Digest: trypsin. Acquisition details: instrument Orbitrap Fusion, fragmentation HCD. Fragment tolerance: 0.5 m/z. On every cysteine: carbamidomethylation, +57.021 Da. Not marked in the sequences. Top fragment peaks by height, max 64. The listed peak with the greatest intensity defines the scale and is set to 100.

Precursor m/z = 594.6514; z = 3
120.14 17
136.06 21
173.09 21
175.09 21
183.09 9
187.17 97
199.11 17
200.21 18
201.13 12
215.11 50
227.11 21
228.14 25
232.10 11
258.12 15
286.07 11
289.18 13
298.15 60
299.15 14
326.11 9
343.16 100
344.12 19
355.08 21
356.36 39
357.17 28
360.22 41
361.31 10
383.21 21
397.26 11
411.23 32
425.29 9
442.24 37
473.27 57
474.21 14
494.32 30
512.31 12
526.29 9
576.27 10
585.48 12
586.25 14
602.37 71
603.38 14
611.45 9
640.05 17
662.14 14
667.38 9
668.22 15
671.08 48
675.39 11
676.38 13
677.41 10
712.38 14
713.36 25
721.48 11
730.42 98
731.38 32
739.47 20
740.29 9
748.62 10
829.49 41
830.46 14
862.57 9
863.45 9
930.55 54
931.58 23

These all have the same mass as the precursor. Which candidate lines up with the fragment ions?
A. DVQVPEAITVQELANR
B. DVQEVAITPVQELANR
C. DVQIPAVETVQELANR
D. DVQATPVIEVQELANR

(A)
b and y ions that find a matching peak: 14 for A, 9 for B, 10 for C and 10 for D.

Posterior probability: 99%
Marked peaks: 343.16: b3 | 730.42: y6 | 187.17: a2 | 602.37: y5 | 473.27: y4 | 930.55: y8 | 215.11: b2 | 671.08: y12++ | 360.22: y3 | 829.49: y7 | 442.24: b4 | 731.38: y6 iso1 | 713.36: y6-NH3 | 931.58: y8 iso1 | 175.09: y1 | 739.47: b7 | 603.38: y5 iso1 | 830.46: y7 iso1 | 474.21: y4 iso1 | 289.18: y2 | 361.31: y3 iso1 | 740.29: b7 iso1 | 326.11: b3-NH3